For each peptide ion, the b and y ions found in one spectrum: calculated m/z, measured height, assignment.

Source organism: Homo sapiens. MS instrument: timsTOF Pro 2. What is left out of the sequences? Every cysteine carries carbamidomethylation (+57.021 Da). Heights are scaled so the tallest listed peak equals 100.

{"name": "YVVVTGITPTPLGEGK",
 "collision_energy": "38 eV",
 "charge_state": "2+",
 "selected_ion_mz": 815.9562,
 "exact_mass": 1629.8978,
 "MZ": [204.134,263.139,362.207,390.198,461.276,503.282,562.324,600.335,619.345,701.383,732.429,798.436,833.477,899.483,1012.567,1031.577,1069.589,1170.636,1269.705,1368.773,1427.778],
 "h": [56,98,96,30,62,21,40,67,45,16,73,96,35,100,49,23,49,40,24,32,19],
 "ion": ["y2","b2","b3","y4","b4","y5","b5","y6","b6","y7","b7","y8","b8","y9","y10","b10","y11","y12","y13","y14","b14"]}

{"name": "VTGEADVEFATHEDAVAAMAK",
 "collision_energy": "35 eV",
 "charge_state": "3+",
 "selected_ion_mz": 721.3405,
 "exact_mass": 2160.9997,
 "MZ": [387.187,420.228,458.225,573.251,590.333,745.851,776.397,852.898,888.417,905.440,972.936,981.449,1031.973,1042.499,1143.546,1214.583,1361.652,1490.694],
 "h": [66,60,74,11,38,99,77,79,90,66,90,100,54,76,26,52,67,50],
 "ion": ["b4","y4","b5","b6","y6","y14++","y8","y16++","y17++","y9","b19++","y19++","y20++","y10","y11","y12","y13","y14"]}

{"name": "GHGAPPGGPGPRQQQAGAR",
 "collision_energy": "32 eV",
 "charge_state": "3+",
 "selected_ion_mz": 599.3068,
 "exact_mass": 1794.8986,
 "MZ": [364.677,420.199,441.714,457.749,574.273,728.347,785.369,801.416,882.422,914.492],
 "h": [79,60,86,60,40,55,44,100,36,33],
 "ion": ["b9++","b5","b11++","y8++","b7","b9","b10","y17++","b11","y8"]}

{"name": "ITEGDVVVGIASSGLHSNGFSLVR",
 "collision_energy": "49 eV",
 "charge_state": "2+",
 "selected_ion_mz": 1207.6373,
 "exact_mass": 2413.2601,
 "MZ": [516.230,615.298,714.367,813.435,879.468,983.541,1016.527,1054.578,1186.633,1622.838],
 "h": [73,79,82,68,100,59,28,26,60,15],
 "ion": ["b5","b6","b7","b8","y8","b10","y9","b11","y11","b17"]}